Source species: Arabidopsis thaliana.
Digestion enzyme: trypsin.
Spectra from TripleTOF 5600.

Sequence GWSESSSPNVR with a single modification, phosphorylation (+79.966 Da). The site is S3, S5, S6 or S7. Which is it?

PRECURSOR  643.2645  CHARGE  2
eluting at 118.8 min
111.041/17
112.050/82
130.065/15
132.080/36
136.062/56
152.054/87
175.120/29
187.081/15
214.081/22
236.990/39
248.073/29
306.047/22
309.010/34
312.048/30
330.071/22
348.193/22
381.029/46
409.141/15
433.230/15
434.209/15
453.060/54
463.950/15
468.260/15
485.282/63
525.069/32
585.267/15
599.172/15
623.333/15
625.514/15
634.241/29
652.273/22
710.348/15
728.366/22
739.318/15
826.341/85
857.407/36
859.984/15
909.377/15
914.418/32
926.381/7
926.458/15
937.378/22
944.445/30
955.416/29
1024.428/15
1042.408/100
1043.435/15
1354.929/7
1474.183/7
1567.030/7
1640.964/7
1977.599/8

The modification is on S7: GWSESSS[Phospho]PNVR. Judged by b6 at 634.241 and y5 at 652.273, the fit is to S7 and not to S6. Localization to S7 is in line with b6 at 634.241, y5 at 652.273 and y6 at 739.318; localization to S5 is not. The assignment to S7 agrees with b6 at 634.241, y5 at 652.273 and y7 at 826.341, while the assignment to S3 does not.

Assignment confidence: 95%
Annotated peaks: 1042.41: y9, 826.34: y7, 485.28: y4, 857.41: y8-H3PO4, 944.45: y9-H3PO4, 634.24: b6, 175.12: y1, 652.27: y5, 728.37: y7-H3PO4, 937.38: y8-H2O, 468.26: y4-NH3, 739.32: y6, 1024.43: y9-H2O